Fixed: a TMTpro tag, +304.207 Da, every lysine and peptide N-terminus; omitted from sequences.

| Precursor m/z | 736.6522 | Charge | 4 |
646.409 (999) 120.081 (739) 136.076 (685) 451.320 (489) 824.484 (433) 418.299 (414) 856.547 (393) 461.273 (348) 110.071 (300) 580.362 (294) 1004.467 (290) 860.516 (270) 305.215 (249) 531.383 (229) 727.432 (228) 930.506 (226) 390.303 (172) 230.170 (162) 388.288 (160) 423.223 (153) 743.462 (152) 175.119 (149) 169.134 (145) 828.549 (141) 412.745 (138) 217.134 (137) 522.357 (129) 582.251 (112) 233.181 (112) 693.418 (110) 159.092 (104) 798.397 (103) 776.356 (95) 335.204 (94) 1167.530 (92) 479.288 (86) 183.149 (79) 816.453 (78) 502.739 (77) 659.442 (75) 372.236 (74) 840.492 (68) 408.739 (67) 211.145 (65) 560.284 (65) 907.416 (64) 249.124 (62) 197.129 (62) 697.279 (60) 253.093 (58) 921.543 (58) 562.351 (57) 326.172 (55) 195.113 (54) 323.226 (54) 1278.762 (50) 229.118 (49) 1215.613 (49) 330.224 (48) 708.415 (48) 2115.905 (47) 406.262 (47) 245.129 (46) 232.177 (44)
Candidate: IIDPLPPIDHSEIDYPPFEK (0.99)
Mods: only the fixed ones
Formula: C126[13C]14H213N25[15N]4O39
Explained intensity: 71%
Bonds covered: 14 of 19
From protein: ATP-dependent RNA helicase DDX42 (DDX42, Q86XP3)
Residues: 196-215
Organism: Homo sapiens
Order taken from the database: P6-D9, S11-E12, I13-D14
Marked peaks:
* 110.07 = Imm-H
* 120.08 = Imm-F
* 136.08 = Imm-Y
* 183.15 = int PL-28
* 195.11 = int PP
* 211.15 = int PL
* 217.13 = int PF-28
* 229.12 = int ID
* 245.13 = int PF
* 253.09 = int DH
* 305.22 = cleaved tag
* 326.17 = int IDP
* 390.30 = a1
* 412.75 = y4(2+)
* 418.30 = b1
* 423.22 = int DPLP
* 451.32 = y1
* 461.27 = y5(2+)
* 531.38 = b2
* 560.28 = int PPIDH
* 562.35 = y2-18
* 580.36 = y2
* 646.41 = b3
* 708.42 = b10(2+)
* 727.43 = y3
* 743.46 = b4
* 816.45 = b12(2+)
* 824.48 = y4
* 828.55 = a5
* 856.55 = b5
* 921.54 = y5
* 930.51 = b14(2+)
* 1278.76 = b9

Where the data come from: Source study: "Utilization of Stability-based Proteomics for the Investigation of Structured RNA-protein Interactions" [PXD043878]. The sample derives from Homo sapiens. Recorded for this sample: strain: LNCaP; material: nuclear lysate. Enzyme used for proteolysis: trypsin. Instrument: Orbitrap Exploris 480 (fragmentation by HCD).